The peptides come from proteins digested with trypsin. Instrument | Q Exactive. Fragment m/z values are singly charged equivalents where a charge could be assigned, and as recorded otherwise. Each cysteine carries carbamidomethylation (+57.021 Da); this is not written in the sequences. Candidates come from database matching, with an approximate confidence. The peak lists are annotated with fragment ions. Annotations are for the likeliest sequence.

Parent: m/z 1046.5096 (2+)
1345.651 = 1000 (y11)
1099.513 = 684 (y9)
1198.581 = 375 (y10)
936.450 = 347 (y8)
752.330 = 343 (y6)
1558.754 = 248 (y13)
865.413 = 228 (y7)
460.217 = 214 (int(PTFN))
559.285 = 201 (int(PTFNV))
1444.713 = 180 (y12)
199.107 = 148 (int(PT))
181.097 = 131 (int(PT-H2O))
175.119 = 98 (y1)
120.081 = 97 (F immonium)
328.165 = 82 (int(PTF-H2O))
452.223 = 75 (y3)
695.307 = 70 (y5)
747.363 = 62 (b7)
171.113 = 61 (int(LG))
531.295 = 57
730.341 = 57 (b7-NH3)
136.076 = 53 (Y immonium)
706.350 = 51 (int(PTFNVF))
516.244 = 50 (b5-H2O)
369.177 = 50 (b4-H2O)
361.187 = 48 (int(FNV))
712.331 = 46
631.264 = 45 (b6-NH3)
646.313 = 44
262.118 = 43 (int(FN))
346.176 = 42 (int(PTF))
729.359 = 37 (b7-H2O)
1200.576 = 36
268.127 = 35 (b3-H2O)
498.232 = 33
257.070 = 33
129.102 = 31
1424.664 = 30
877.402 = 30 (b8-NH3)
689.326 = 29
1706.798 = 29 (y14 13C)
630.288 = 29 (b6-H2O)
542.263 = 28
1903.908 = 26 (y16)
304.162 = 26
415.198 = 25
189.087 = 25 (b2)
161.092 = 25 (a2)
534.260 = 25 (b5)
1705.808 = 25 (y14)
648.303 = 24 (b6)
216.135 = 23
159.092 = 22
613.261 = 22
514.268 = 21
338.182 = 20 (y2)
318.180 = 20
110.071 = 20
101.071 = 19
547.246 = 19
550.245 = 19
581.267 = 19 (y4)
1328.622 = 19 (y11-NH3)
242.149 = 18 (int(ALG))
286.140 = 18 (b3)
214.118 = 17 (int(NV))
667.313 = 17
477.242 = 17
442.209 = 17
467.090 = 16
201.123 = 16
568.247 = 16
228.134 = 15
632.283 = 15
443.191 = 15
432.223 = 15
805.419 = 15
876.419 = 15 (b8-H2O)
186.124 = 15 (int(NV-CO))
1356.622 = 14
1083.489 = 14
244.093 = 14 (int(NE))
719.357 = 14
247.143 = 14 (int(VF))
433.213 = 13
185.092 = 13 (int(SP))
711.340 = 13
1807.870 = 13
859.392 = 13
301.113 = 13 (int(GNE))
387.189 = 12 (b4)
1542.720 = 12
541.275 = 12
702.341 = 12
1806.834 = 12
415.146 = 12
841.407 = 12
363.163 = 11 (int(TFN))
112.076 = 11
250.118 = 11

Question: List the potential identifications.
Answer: TSPTFNVFVYALGNENYR (firm)